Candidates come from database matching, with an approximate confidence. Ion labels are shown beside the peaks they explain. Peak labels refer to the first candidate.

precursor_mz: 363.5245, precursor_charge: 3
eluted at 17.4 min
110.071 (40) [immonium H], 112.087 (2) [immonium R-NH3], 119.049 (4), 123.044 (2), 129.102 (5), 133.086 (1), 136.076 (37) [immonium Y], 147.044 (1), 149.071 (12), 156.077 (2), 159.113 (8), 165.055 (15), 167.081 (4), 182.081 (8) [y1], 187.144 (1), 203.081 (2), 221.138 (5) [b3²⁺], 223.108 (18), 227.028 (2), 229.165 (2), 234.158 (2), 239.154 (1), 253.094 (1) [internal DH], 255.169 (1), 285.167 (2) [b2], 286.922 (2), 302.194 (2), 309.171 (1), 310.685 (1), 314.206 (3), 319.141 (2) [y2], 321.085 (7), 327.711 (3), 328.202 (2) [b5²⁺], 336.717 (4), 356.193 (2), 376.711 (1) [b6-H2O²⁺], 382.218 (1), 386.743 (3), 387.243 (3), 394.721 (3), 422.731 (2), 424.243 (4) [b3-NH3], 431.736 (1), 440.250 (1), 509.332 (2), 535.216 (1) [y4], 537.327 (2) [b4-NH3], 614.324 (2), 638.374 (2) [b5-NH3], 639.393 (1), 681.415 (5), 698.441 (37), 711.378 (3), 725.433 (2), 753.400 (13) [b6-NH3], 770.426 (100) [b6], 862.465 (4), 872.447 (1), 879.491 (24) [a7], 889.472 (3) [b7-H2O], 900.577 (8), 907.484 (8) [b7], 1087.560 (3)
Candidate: RQRITDHY 0.99
Modified residues: none
From protein: PHD finger protein 10 (PHF10, Q8WUB8)
Residues: 170-177

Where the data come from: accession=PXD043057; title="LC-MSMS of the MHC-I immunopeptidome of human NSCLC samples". The sample comes from Homo sapiens. Sample conditions: material: lung tumor tissue; clinical group: non-small cell lung carcinoma; extract: MHC class I immunoprecipitation (W6/32), eluted peptides. Was there a digestion step? No, the peptides were measured without protease treatment. Acquired on orbitrap.